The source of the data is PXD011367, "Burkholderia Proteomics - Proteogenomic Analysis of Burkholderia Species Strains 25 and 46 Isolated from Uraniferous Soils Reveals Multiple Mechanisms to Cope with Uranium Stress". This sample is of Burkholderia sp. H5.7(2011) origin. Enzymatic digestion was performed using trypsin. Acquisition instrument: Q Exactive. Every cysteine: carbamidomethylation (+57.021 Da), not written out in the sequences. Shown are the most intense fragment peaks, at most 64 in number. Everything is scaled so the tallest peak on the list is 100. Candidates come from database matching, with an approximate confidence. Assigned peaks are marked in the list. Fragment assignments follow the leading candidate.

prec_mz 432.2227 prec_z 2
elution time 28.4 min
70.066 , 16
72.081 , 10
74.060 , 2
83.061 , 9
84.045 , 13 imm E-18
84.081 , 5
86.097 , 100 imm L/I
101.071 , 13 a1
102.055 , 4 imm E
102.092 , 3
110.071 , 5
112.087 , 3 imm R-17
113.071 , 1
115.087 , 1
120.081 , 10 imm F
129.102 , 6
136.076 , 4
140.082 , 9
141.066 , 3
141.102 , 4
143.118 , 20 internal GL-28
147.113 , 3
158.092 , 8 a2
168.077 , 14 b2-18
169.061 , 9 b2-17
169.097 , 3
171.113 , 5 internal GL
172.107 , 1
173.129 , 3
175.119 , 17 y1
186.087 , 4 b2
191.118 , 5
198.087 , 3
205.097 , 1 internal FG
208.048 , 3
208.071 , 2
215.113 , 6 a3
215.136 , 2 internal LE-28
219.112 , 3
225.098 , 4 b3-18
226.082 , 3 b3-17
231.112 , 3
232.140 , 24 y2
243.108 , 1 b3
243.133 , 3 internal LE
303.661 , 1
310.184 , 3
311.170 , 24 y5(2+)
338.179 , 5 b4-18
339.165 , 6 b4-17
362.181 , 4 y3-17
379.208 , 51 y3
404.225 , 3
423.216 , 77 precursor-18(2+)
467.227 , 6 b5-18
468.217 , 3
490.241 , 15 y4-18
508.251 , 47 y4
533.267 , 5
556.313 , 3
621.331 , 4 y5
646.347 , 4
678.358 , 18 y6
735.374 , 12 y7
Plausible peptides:
  QGGLEFGR (prob. 0.99)
Formula: C37H58N12O12
Matched intensity: 80%
Backbone bonds with an ion: 7 of 7
Stretches of unproven order: none